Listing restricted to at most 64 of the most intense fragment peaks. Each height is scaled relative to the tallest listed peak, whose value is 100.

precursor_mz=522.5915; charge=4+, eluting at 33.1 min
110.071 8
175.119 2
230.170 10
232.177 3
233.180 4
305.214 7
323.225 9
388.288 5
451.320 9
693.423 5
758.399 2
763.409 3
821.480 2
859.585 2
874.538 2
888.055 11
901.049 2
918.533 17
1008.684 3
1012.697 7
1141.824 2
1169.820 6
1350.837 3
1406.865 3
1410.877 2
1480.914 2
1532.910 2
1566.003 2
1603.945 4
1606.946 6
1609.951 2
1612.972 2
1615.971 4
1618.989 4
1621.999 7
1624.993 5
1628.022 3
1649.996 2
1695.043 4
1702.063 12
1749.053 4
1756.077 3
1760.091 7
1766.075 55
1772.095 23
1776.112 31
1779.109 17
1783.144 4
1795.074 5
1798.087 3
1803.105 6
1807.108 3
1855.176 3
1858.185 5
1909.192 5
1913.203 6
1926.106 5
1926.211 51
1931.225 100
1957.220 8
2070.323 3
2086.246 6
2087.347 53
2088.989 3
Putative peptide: [+304.2071]-K[+304.2071]K[+304.2071]PGAGNAK[+304.2071]
Chance of being right: 0.90
Not ruled out: none
Theoretical neutral mass: 2086.3369 Da | Cleavages seen: 6 of 8 | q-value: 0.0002 | Observed mass: 2086.337 Da | Order taken from the database: G4-A5, G6-N7
Assigned peaks: 305.21 (intact tag); 451.32 (y1); 693.42 (y4); 821.48 (y6); 918.53 (y7); 1141.82 (a2); 1169.82 (b2); 1350.84 (y8); 1566.00 (b7); 2087.35 (precursor)

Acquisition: This one is from Rattus norvegicus. Digestion enzyme: trypsin. The instrument was Q Exactive HF.